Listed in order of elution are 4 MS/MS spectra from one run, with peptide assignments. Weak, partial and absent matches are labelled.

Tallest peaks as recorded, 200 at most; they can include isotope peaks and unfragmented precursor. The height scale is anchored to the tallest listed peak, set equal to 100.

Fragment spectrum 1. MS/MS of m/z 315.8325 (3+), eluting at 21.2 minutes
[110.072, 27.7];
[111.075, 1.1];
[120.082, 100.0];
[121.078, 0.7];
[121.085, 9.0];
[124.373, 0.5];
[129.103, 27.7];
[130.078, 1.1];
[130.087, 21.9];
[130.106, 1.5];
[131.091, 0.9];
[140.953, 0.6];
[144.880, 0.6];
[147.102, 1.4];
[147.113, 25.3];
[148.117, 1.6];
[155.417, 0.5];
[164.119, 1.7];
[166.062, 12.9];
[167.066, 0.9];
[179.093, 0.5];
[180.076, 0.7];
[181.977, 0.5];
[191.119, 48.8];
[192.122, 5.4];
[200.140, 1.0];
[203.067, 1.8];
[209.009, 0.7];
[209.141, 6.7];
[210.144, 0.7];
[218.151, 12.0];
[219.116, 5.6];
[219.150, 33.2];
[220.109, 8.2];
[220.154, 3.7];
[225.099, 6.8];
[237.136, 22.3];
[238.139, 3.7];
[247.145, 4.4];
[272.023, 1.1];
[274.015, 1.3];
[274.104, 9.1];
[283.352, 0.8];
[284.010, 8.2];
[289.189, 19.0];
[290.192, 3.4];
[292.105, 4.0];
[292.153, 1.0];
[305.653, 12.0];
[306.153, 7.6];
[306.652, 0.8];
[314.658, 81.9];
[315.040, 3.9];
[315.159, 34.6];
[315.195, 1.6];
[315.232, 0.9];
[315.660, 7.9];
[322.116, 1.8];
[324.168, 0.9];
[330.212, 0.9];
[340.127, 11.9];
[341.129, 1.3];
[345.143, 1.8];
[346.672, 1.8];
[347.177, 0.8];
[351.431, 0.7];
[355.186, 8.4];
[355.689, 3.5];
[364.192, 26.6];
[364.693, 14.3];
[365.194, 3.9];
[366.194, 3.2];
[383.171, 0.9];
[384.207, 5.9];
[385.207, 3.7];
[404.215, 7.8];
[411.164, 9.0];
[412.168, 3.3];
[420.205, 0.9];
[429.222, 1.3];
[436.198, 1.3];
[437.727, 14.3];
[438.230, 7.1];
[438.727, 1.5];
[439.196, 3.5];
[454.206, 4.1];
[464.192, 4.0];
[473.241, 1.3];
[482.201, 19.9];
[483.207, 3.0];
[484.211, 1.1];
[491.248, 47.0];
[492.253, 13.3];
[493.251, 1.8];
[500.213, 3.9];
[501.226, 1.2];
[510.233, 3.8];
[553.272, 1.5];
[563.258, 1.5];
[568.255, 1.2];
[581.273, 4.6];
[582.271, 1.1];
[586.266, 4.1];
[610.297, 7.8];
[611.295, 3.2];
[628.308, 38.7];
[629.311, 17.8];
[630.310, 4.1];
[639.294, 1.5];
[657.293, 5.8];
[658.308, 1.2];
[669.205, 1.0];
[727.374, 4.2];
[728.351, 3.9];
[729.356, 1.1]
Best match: AFVHSDAAK
Probability: 0.99
Other contenders: none
Peak assignments: 110.072 imm(H) | 111.075 imm(H) isotope | 120.082 imm(F) | 121.085 imm(F) isotope | 129.103 y1-H2O | 130.087 y1-NH3 | 130.106 y1-H2O isotope | 131.091 y1-NH3 isotope | 147.113 y1 | 148.117 y1 isotope | 191.119 a2 | 192.122 a2 isotope | 200.140 y2-H2O | 203.067 int. SD | 209.141 int. VH-CO | 210.144 int. VH-CO isotope | 218.151 y2 | 219.116 b2 | 219.150 int. FV-CO | 220.154 int. FV-CO isotope | 225.099 int. HS | 237.136 int. VH | 238.139 int. VH isotope | 247.145 int. FV | 274.104 int. SDA | 289.189 y3 | 290.192 y3 isotope | 292.153 y8+++ | 305.653 y6-H2O++ | 306.153 y6-H2O++ isotope | 306.652 y6-H2O++ 2nd isotope | 322.116 int. HSD-H2O | 324.168 int. VHS | 340.127 int. HSD | 341.129 int. HSD isotope | 345.143 int. SDAA | 355.186 y7-H2O++ | 355.689 y7-H2O++ isotope | 364.192 y7++ | 364.693 y7++ isotope | 365.194 y7++ 2nd isotope | 384.207 int. FVH | 404.215 y4 | 411.164 int. HSDA | 412.168 int. HSDA isotope | 437.727 y8++ | 438.230 y8++ isotope | 439.196 int. VHSD | 473.241 y5-H2O | 491.248 y5 | 492.253 y5 isotope | 610.297 y6-H2O | 611.295 y6-H2O isotope | 628.308 y6 | 629.311 y6 isotope | 630.310 y6 2nd isotope | 639.294 b6-H2O | 727.374 y7

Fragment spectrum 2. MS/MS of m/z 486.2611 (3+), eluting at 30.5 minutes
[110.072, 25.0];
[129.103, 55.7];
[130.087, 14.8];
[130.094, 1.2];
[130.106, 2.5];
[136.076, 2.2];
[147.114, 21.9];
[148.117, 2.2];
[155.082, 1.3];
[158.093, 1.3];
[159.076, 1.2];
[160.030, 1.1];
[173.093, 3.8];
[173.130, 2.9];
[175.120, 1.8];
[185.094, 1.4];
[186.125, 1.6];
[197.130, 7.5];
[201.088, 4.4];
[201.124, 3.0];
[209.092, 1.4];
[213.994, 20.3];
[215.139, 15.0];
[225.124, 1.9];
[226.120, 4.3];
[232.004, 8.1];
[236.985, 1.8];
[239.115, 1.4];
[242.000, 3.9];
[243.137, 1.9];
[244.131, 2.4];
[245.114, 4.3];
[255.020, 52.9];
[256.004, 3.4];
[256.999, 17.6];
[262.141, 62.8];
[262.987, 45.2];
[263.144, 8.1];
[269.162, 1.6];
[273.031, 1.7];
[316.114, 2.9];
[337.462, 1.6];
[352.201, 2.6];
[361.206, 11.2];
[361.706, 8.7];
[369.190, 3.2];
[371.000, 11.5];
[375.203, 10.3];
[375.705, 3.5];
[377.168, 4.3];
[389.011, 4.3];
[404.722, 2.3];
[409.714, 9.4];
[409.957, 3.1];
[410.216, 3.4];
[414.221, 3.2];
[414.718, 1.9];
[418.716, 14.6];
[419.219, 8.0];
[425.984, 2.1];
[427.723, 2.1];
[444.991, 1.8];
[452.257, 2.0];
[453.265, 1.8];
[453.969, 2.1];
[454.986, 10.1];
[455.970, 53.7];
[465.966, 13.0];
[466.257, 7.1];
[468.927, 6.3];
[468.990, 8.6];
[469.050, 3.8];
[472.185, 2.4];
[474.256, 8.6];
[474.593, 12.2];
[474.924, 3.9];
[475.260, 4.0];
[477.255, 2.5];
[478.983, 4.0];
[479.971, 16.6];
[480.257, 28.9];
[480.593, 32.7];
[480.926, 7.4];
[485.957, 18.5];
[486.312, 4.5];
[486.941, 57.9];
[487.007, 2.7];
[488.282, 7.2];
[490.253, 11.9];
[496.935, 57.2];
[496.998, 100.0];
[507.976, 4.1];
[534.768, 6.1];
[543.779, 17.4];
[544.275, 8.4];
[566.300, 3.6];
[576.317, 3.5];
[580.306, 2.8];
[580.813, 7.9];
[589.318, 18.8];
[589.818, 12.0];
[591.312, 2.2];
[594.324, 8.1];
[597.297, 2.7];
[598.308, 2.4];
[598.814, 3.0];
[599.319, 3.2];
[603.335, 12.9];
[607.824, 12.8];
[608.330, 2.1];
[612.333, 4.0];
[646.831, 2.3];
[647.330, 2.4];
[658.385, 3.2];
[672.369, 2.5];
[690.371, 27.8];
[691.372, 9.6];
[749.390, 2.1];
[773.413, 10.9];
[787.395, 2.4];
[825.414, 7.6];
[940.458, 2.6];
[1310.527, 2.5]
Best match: ELKGTTHSLLDDK
Probability: 0.99
Other contenders: none
Peak assignments: 110.072 imm(H) | 129.103 y1-H2O | 130.087 y1-NH3 | 130.106 y1-H2O isotope | 147.114 y1 | 148.117 y1 isotope | 215.139 a2 | 225.124 b2-H2O | 243.137 b2 | 244.131 y2-H2O | 245.114 y2-NH3 | 262.141 y2 | 263.144 y2 isotope | 375.203 b7-H2O++ | 375.705 b7-H2O++ isotope | 377.168 y3 | 414.221 y7++ | 418.716 b8-H2O++ | 419.219 b8-H2O++ isotope | 427.723 b8++ | 480.257 parent-H2O+++ | 480.593 parent-NH3+++ | 480.926 parent-NH3+++ isotope | 490.253 y4 | 534.768 y10-H2O++ | 543.779 y10++ | 589.318 b11-H2O++ | 589.818 b11-H2O++ isotope | 598.814 y11-H2O++ | 599.319 y11-NH3++ | 603.335 y5 | 607.824 y11++ | 608.330 y11++ isotope | 612.333 b6-H2O | 646.831 b12-H2O++ | 647.330 b12-NH3++ | 690.371 y6 | 691.372 y6 isotope | 749.390 b7-H2O

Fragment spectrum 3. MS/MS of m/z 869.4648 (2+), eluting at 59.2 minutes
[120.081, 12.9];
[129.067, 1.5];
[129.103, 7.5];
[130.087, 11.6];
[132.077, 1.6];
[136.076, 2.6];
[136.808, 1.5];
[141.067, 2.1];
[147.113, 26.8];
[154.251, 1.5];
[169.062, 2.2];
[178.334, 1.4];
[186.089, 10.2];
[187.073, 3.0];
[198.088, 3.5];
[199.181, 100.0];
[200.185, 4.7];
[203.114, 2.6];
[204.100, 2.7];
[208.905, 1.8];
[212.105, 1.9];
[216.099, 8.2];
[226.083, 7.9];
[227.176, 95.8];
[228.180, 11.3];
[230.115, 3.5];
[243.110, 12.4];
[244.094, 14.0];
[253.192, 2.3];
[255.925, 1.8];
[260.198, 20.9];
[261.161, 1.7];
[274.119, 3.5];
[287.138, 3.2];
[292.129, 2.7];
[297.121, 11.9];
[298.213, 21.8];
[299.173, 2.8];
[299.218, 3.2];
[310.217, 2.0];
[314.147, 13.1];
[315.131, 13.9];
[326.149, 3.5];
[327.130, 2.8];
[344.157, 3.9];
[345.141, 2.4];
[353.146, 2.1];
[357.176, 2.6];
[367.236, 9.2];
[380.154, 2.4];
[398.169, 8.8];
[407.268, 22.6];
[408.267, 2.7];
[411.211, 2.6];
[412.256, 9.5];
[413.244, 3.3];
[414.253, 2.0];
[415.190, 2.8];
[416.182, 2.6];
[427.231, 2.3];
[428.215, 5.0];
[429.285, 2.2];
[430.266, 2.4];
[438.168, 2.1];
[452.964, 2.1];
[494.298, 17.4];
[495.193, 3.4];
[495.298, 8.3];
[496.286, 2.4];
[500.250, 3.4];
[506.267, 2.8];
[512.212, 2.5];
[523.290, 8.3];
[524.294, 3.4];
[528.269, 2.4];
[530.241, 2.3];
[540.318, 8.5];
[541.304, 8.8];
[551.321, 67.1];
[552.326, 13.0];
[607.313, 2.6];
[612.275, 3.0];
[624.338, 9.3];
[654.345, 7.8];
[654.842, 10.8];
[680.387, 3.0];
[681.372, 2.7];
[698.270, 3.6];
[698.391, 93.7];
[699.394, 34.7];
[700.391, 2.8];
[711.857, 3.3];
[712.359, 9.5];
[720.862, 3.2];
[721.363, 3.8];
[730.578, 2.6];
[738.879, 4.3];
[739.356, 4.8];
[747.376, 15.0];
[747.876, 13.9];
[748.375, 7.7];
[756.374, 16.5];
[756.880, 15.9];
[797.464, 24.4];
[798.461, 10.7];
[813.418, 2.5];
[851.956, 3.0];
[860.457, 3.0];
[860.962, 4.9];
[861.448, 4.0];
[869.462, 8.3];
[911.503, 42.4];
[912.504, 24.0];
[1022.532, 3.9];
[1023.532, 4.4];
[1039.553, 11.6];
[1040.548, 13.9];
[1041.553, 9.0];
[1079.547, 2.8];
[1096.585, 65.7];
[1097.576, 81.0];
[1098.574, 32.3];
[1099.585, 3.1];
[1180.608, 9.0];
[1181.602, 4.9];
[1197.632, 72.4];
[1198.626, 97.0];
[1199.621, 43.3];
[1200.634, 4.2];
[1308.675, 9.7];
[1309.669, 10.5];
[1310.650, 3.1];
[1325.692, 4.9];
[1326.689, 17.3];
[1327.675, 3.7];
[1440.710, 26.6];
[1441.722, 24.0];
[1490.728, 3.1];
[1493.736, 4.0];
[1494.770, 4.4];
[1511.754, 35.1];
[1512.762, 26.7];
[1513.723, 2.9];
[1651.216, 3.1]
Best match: LLAN[Deamidated]QTGQNVFGSFLK
Probability: 0.55
Other contenders: LLANQ[Deamidated]TGQNVFGSFLK (0.35); LLANQTGQ[Deamidated]NVFGSFLK (0.05)
Positional isomers that this scan does not fully resolve.
Peak assignments, taking the likeliest candidate: 120.081 imm(F) | 129.103 y1-H2O | 130.087 y1-NH3 | 147.113 y1 | 186.089 int. GQ | 187.073 int. AN[Deamidated] | 199.181 a2 | 200.185 a2 isotope | 212.105 int. QT-H2O | 216.099 int. N[Deamidated]Q-CO | 227.176 b2 | 228.180 b2 isotope | 230.115 int. QT | 243.110 int. QN | 244.094 int. N[Deamidated]Q | 260.198 y2 | 261.161 int. FL | 274.119 int. FGS-H2O | 287.138 int. QTG | 292.129 int. FGS | 298.213 b3 | 299.218 b3 isotope | 315.131 int. AN[Deamidated]Q | 327.130 int. N[Deamidated]QT-H2O | 345.141 int. N[Deamidated]QT | 407.268 y3 | 408.267 y3 isotope | 413.244 b4 | 416.182 int. AN[Deamidated]QT | 428.215 int. LAN[Deamidated]Q | 494.298 y4 | 495.298 y4 isotope | 523.290 b5-H2O | 524.294 b5-H2O isotope | 541.304 b5 | 551.321 y5 | 552.326 y5 isotope | 624.338 b6-H2O | 654.345 y12-H2O++ | 654.842 y12-NH3++ | 680.387 y6-H2O | 698.391 y6 | 699.394 y6 isotope | 700.391 y6 2nd isotope | 711.857 y13-H2O++ | 720.862 y13++ | 721.363 y13++ isotope | 747.376 y14-H2O++ | 747.876 y14-H2O++ isotope | 748.375 y14-H2O++ 2nd isotope | 756.374 y14++ | 756.880 y14++ isotope | 797.464 y7 | 798.461 y7 isotope | 860.457 parent-H2O++ | 860.962 parent-NH3++ | 869.462 parent++ | 911.503 y8 | 912.504 y8 isotope | 1022.532 b10-H2O | 1023.532 b10-H2O isotope | 1039.553 y9 | 1040.548 b10 | 1041.553 b10 isotope | 1079.547 y10-NH3 | 1096.585 y10 | 1180.608 y11-NH3 | 1181.602 y11-NH3 isotope | 1197.632 y11 | 1198.626 y11 isotope | 1199.621 y11 2nd isotope | 1200.634 y11 3rd isotope | 1308.675 y12-NH3 | 1309.669 y12-NH3 isotope | 1325.692 y12 | 1440.710 y13 | 1441.722 y13 isotope | 1493.736 y14-H2O | 1511.754 y14 | 1512.762 y14 isotope

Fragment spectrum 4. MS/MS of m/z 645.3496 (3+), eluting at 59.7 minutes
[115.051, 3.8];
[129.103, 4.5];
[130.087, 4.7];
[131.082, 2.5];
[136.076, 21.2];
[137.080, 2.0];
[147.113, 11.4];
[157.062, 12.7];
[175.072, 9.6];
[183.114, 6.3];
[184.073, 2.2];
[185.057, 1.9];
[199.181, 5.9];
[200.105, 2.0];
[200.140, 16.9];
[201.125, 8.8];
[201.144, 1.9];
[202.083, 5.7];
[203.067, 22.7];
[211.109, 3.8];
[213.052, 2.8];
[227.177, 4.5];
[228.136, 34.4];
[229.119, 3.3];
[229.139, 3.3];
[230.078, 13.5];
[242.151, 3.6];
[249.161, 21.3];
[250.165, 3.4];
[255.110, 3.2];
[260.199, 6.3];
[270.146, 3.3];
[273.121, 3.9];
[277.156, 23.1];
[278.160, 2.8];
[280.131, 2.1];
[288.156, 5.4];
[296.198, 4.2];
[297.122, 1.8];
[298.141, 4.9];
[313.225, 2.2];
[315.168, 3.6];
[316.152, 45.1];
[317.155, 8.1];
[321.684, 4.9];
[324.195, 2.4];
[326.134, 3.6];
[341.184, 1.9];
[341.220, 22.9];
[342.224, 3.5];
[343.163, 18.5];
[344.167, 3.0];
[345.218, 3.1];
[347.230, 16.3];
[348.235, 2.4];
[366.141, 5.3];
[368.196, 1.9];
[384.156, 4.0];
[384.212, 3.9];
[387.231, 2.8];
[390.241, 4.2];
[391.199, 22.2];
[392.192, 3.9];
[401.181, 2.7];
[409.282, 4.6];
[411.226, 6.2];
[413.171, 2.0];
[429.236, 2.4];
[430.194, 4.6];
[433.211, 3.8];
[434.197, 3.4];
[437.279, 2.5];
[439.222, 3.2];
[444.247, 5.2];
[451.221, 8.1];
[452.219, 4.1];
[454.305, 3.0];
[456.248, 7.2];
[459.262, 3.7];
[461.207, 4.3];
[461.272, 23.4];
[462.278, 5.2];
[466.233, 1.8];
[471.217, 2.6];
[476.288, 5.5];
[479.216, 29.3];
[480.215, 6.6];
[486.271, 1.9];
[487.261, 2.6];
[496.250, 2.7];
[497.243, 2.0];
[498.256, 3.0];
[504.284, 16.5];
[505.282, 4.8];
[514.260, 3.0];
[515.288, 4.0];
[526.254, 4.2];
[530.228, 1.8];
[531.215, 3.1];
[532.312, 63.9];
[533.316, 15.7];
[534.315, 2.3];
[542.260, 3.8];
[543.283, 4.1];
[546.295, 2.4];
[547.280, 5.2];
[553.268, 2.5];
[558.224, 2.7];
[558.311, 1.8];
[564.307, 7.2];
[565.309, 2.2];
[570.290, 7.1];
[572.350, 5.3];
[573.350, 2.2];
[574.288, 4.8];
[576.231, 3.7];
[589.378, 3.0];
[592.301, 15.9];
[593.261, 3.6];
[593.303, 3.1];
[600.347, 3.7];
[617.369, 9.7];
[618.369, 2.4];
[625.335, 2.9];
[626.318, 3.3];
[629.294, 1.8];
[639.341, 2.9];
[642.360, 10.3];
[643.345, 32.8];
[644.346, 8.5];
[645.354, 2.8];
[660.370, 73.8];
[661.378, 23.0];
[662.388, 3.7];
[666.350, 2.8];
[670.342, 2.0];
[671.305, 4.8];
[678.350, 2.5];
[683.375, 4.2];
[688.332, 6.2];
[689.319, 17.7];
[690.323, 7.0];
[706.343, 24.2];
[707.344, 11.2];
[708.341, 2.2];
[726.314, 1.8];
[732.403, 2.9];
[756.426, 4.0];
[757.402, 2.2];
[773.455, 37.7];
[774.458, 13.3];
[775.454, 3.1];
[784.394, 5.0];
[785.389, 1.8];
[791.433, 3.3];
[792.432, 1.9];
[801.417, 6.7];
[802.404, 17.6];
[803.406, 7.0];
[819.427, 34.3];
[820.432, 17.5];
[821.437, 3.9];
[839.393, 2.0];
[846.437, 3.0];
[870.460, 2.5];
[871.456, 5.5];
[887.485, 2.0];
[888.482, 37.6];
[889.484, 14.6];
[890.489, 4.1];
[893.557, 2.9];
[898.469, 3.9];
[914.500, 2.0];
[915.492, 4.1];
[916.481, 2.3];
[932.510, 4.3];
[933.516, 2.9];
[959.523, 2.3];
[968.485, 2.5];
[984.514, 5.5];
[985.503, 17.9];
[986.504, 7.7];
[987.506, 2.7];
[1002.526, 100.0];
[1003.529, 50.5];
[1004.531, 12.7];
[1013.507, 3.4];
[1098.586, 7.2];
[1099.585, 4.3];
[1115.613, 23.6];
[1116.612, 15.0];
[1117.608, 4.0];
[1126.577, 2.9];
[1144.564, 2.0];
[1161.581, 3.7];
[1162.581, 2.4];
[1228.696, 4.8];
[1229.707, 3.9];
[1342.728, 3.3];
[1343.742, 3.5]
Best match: SDIYLNLLNDLQANSLK
Probability: 0.99
Other contenders: none
Peak assignments: 129.103 y1-H2O | 130.087 y1-NH3 | 136.076 imm(Y) | 137.080 imm(Y) isotope | 147.113 y1 | 175.072 a2 | 183.114 int. SL-H2O | 184.073 int. NS-H2O | 185.057 b2-H2O | 199.181 int. LL-CO | 200.105 int. QA | 200.140 int. LN-CO | 201.125 int. SL | 201.144 int. LN-CO isotope | 202.083 int. NS | 203.067 b2 | 227.177 int. LL | 228.136 int. LN | 229.119 int. DI | 229.139 int. LN isotope | 230.078 int. ND | 242.151 int. LQ | 249.161 int. IY-CO | 250.165 int. IY-CO isotope | 255.110 int. ANS-H2O | 260.199 y2 | 273.121 int. ANS | 277.156 int. IY | 278.160 int. IY isotope | 288.156 a3 | 298.141 b3-H2O | 315.168 int. NSL | 316.152 b3 | 317.155 b3 isotope | 321.684 y6-H2O++ | 341.220 int. LNL | 342.224 int. LNL isotope | 343.163 int. LND | 344.167 int. LND isotope | 347.230 y3 | 348.235 y3 isotope | 387.231 y7++ | 390.241 int. IYL | 391.199 int. YLN | 401.181 int. QANS | 444.247 y4-NH3 | 451.221 a4 | 454.305 int. LNLL | 456.248 int. LLND | 461.207 b4-H2O | 461.272 y4 | 462.278 y4 isotope | 479.216 b4 | 480.215 b4 isotope | 504.284 int. IYLN | 515.288 y5-NH3 | 532.312 y5 | 533.316 y5 isotope | 534.315 y5 2nd isotope | 558.311 y10++ | 564.307 a5 | 565.309 a5 isotope | 574.288 b5-H2O | 592.301 b5 | 593.303 b5 isotope | 639.341 parent-H2O+++ | 642.360 y6-H2O | 643.345 y6-NH3 | 644.346 y6-NH3 isotope | 645.354 y6-NH3 2nd isotope | 660.370 y6 | 661.378 y6 isotope | 678.350 a6 | 688.332 b6-H2O | 689.319 b6-NH3 | 690.323 b6-NH3 isotope | 706.343 b6 | 707.344 b6 isotope | 708.341 b6 2nd isotope | 756.426 y7-NH3 | 773.455 y7 | 774.458 y7 isotope | 791.433 a7 | 792.432 a7 isotope | 801.417 b7-H2O | 802.404 b7-NH3 | 803.406 b7-NH3 isotope | 819.427 b7 | 820.432 b7 isotope | 821.437 b7 2nd isotope | 871.456 y8-NH3 | 888.482 y8 | 889.484 y8 isotope | 890.489 y8 2nd isotope | 914.500 b8-H2O | 915.492 b8-NH3 | 932.510 b8 | 933.516 b8 isotope | 984.514 y9-H2O | 985.503 y9-NH3 | 986.504 y9-NH3 isotope | 987.506 y9-NH3 2nd isotope | 1002.526 y9 | 1003.529 y9 isotope | 1004.531 y9 2nd isotope | 1098.586 y10-NH3 | 1099.585 y10-NH3 isotope | 1115.613 y10 | 1116.612 y10 isotope | 1117.608 y10 2nd isotope | 1144.564 b10-NH3 | 1161.581 b10 | 1162.581 b10 isotope | 1228.696 y11 | 1229.707 y11 isotope | 1342.728 y12 | 1343.742 y12 isotope

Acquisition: Species sampled: Homo sapiens. Cleaved with trypsin. These are HCD spectra.